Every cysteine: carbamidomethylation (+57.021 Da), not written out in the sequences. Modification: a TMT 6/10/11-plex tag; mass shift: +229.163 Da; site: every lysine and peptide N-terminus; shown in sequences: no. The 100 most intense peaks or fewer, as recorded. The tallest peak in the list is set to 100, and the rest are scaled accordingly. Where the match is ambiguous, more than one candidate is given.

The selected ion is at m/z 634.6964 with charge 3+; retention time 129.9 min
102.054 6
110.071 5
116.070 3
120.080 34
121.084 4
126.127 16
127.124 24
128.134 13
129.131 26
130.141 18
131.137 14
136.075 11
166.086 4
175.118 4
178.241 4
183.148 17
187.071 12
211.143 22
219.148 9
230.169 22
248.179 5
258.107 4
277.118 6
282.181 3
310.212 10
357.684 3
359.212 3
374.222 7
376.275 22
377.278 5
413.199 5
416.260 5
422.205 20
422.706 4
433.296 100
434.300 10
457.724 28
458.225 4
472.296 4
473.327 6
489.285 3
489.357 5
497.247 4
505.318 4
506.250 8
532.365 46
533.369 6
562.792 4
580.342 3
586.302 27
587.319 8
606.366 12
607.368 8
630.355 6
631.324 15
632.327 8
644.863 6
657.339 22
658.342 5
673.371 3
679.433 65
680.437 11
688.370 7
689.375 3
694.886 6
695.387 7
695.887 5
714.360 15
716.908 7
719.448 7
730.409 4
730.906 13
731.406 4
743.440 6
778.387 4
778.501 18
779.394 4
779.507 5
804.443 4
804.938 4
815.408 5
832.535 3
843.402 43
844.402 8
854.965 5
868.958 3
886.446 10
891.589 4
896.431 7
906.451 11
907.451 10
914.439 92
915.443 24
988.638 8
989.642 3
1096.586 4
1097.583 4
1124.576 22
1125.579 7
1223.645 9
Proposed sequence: GSPN(deam)AGEAPLVFVGK 98%
Calculated monoisotopic mass: 1901.0664 Da; Backbone bonds with an ion: 12 of 14; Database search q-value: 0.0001; Residues whose order the peaks leave open: G1-S2, P3-N4
What each peak is: 376.275 y1, 433.296 y2, 532.365 y3, 679.433 y4, 778.501 y5, 891.589 y6, 988.638 y7, 374.222 b2, 586.302 b4, 657.339 b5, 714.360 b6, 843.402 b7, 914.439 b8, 1124.576 b10, 1223.645 b11, 896.431 b8-H2O, 815.408 a7, 886.446 a8, 1096.586 a10, 183.148 internal PL-CO, 187.071 internal N(deam)A, 211.143 internal PL, 258.107 internal AGE, 282.181 internal APL, 310.212 internal PLV, 102.054 Imm-E, 120.080 Imm-F, 230.169 intact tag, 126.127 tag reporter, 127.124 tag reporter, 128.134 tag reporter, 129.131 tag reporter, 130.141 tag reporter, 131.137 tag reporter, 121.084 Imm-F 13C, 377.278 y1 13C, 434.300 y2 13C, 533.369 y3 13C, 658.342 b5 13C, 680.437 y4 13C, 779.507 y5 13C, 844.402 b7 13C, 915.443 b8 13C, 989.642 y7 13C, 1097.583 a10 13C, 1125.579 b10 13C

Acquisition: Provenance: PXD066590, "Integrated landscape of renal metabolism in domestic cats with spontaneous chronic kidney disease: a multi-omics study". Sample origin: Felis catus. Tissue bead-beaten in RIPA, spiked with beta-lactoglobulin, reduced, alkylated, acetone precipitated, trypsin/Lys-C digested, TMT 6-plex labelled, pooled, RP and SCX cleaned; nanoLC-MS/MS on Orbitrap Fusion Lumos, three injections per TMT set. Conditions of this sample: material: kidney cortex. Cleavage enzyme: trypsin. Recorded on Orbitrap Fusion Lumos.